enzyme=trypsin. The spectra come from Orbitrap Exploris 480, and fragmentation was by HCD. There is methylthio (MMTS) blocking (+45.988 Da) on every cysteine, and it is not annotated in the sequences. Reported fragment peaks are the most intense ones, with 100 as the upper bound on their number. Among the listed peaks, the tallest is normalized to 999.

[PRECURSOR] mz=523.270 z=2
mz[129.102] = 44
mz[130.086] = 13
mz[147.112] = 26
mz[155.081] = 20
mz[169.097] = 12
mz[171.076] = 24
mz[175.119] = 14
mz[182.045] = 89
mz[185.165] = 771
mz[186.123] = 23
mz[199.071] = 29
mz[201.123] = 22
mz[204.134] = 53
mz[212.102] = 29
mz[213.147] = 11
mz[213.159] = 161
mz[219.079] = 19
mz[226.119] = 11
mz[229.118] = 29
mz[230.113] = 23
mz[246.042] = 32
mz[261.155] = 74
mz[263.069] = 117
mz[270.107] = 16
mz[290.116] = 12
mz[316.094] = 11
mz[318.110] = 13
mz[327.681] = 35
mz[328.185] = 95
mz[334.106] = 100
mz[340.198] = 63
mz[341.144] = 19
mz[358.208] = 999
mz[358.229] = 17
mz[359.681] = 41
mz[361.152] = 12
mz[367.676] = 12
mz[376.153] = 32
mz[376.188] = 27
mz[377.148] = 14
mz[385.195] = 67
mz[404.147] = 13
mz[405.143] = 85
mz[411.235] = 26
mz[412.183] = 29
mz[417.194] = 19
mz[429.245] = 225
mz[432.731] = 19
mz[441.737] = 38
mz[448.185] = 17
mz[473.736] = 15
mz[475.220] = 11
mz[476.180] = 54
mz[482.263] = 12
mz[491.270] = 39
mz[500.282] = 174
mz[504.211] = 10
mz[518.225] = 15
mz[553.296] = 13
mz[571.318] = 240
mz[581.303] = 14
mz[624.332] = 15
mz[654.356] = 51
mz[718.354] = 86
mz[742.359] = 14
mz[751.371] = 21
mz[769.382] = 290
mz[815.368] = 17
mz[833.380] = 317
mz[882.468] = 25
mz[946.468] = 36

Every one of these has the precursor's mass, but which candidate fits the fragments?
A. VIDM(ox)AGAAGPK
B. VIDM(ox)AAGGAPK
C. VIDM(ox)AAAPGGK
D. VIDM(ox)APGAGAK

C fits best. Number of matched b and y ions: 12 for A, 13 for B, 16 for C and 12 for D.

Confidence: 0.99
Interpreted peaks:
129.10,y1-H2O
130.09,y1-NH3
147.11,y1
155.08,int PG
169.10,int AP
185.17,a2
186.12,y2-H2O
201.12,int ID-CO
204.13,y2
212.10,int PGG
213.16,b2
219.08,int M(ox)A
226.12,int APG
229.12,int ID
261.16,y3
263.07,int DM(ox)
290.12,int M(ox)AA
327.68,y8-CH4SO^2+
328.19,b3
334.11,int DM(ox)A
340.20,y4-H2O
358.21,y4
359.68,y8^2+
361.15,int M(ox)AAA
376.15,int IDM(ox)
385.20,y9-CH4SO^2+
405.14,int DM(ox)AA
417.19,y9^2+
429.25,y5
441.74,y10-CH4SO^2+
473.74,y10^2+
475.22,b4
482.26,b5-CH4SO
491.27,p-CH4SO^2+
500.28,y6
553.30,b6-CH4SO
571.32,y7
624.33,b7-CH4SO
654.36,y8-CH4SO
718.35,y8
769.38,y9-CH4SO
815.37,y9-H2O
833.38,y9
882.47,y10-CH4SO
946.47,y10